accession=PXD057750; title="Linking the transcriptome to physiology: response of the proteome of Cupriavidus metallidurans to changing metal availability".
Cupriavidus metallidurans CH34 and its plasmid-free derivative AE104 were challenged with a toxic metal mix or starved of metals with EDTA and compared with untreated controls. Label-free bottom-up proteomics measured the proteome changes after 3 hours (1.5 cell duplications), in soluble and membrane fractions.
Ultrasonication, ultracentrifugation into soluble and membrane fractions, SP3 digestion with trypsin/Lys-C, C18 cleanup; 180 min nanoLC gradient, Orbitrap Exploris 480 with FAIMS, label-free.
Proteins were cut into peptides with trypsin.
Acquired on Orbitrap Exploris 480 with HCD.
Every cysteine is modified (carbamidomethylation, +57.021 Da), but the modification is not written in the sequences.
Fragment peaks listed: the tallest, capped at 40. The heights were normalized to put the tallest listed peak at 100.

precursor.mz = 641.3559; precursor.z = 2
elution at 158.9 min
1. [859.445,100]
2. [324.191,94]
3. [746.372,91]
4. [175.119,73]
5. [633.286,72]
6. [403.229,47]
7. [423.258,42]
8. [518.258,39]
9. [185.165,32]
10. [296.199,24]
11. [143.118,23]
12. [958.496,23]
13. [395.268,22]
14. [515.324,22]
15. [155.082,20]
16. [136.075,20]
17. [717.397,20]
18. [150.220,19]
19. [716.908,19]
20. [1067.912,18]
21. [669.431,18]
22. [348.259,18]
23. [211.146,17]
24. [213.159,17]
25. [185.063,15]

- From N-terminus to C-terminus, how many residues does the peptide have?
  A total of 11 residues.

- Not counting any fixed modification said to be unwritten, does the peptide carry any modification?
  Yes. Modification list: cyclisation to pyroglutamate on the N-terminus.

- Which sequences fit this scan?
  {"[Gln->pyro-Glu]-QLVVLIDDLDR": "confident"}

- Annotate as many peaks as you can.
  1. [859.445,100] y7
2. [324.191,94] b3
3. [746.372,91] y6
4. [175.119,73] y1
5. [633.286,72] y5
6. [403.229,47] y3
7. [423.258,42] b4
8. [518.258,39] y4
9. [185.165,32] internal-LV-CO
10. [296.199,24] a3
11. [143.118,23] ?
12. [958.496,23] ?
13. [395.268,22] a4
14. [515.324,22] ?
15. [155.082,20] ?
16. [136.075,20] ?
17. [717.397,20] ?
18. [150.220,19] ?
19. [716.908,19] ?
20. [1067.912,18] ?
21. [669.431,18] ?
22. [348.259,18] ?
23. [211.146,17] ?
24. [213.159,17] internal-LV
25. [185.063,15] ?

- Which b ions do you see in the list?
  b3 and b4.

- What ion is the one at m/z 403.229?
  It is y3 at m/z 403.229: the last 3 residues (LDR), charge 1+.

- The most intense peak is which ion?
  Ion y7 is the peak at m/z 859.445: the last 7 residues (LIDDLDR), charge 1+.